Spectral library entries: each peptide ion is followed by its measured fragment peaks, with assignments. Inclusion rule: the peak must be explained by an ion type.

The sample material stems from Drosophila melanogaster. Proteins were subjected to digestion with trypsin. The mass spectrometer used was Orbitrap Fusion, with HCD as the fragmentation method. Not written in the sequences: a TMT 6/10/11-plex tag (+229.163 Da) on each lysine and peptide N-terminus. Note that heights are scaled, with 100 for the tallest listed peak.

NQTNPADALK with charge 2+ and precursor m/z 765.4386
moz 212.103, i 3, id int. NP
moz 230.170, i 95, id tag ion
moz 284.124, i 9, id int. PAD
moz 316.218, i 12, id a1
moz 344.213, i 43, id b1
moz 355.161, i 7, id int. PADA
moz 376.276, i 70, id y1
moz 444.277, i 23, id a2
moz 472.272, i 44, id b2
moz 489.360, i 25, id y2
moz 545.325, i 14, id a3
moz 555.310, i 5, id b3-18
moz 560.397, i 100, id y3
moz 573.320, i 40, id b3
moz 659.368, i 19, id a4
moz 669.353, i 8, id b4-18
moz 670.335, i 10, id b4-17
moz 675.424, i 22, id y4
moz 687.363, i 86, id b4
moz 746.462, i 9, id y5
moz 756.433, i 9, id precursor-18^2
moz 756.926, i 38, id precursor-17^2
moz 784.416, i 6, id b5
moz 825.504, i 5, id y6-18
moz 827.458, i 5, id a6
moz 838.427, i 3, id b6-17
moz 843.515, i 84, id y6
moz 855.453, i 11, id b6
moz 940.531, i 5, id y7-17
moz 953.454, i 11, id b7-17
moz 957.559, i 19, id y7
moz 970.480, i 68, id b7
moz 1024.492, i 3, id b8-17
moz 1041.518, i 22, id b8
moz 1058.606, i 14, id y8
moz 1154.602, i 13, id b9
moz 1169.638, i 4, id y9-17
moz 1186.664, i 5, id y9
Conf.: high, 99%

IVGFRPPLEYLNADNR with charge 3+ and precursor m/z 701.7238
moz 120.081, i 12, id imm. F
moz 136.076, i 10, id imm. Y
moz 158.092, i 5, id y1-17
moz 175.119, i 19, id y1
moz 230.170, i 64, id tag ion
moz 272.135, i 23, id y2-17
moz 289.162, i 100, id y2
moz 315.259, i 14, id a1
moz 343.254, i 24, id b1
moz 401.760, i 11, id b5^2
moz 437.239, i 6, id int. PPLE
moz 441.773, i 13, id b6-17^2
moz 442.322, i 12, id b2
moz 499.344, i 14, id b3
moz 589.268, i 7, id y5
moz 619.876, i 18, id b9^2
moz 646.413, i 7, id b4
moz 651.328, i 7, id y11^2
moz 757.950, i 8, id b11^2
moz 785.487, i 27, id b5-17
moz 802.513, i 4, id b5
moz 814.972, i 12, id b12^2
moz 831.424, i 4, id y14^2
moz 850.490, i 4, id b13^2
moz 865.416, i 16, id y7
moz 880.958, i 9, id y15^2
moz 908.004, i 36, id b14^2
moz 994.458, i 10, id y8
moz 1107.543, i 5, id y9
moz 1204.595, i 10, id y10
moz 1301.647, i 22, id y11
Conf.: high, 99%

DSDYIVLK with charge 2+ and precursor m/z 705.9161
moz 136.076, i 6, id imm. Y
moz 230.170, i 85, id tag ion
moz 345.197, i 27, id b1
moz 366.130, i 5, id int. SDY
moz 376.276, i 65, id y1
moz 404.234, i 6, id a2
moz 432.229, i 9, id b2
moz 479.214, i 4, id int. SDYI
moz 489.360, i 48, id y2
moz 529.246, i 3, id b3-18
moz 547.256, i 100, id b3
moz 588.429, i 40, id y3
moz 682.325, i 12, id a4
moz 696.912, i 5, id precursor-18^2
moz 701.513, i 15, id y4
moz 710.320, i 69, id b4
moz 795.410, i 20, id a5
moz 805.394, i 2, id b5-18
moz 823.404, i 69, id b5
moz 864.576, i 25, id y5
moz 894.477, i 5, id a6
moz 922.473, i 51, id b6
moz 979.604, i 4, id y6
moz 1035.557, i 17, id b7
moz 1066.635, i 11, id y7
Conf.: high, 99%

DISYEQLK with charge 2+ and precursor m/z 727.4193
moz 136.076, i 4, id imm. Y
moz 230.170, i 100, id tag ion
moz 251.103, i 2, id int. SY
moz 258.108, i 3, id int. EQ
moz 345.197, i 94, id b1
moz 376.275, i 69, id y1
moz 421.171, i 3, id int. YEQ
moz 430.286, i 26, id a2
moz 458.281, i 34, id b2
moz 489.360, i 31, id y2
moz 508.204, i 3, id int. SYEQ
moz 517.318, i 7, id a3
moz 527.303, i 6, id b3-18
moz 545.313, i 39, id b3
moz 599.408, i 3, id y3-18
moz 600.391, i 8, id y3-17
moz 617.418, i 31, id y3
moz 680.382, i 14, id a4
moz 690.366, i 8, id b4-18
moz 708.377, i 26, id b4
moz 718.414, i 10, id precursor-18^2
moz 746.461, i 25, id y4
moz 809.424, i 14, id a5
moz 837.419, i 48, id b5
moz 909.524, i 19, id y5
moz 937.483, i 12, id a6
moz 965.478, i 51, id b6
moz 996.556, i 35, id y6
moz 1050.568, i 5, id a7
moz 1078.562, i 20, id b7
moz 1109.640, i 21, id y7
Conf.: high, 99%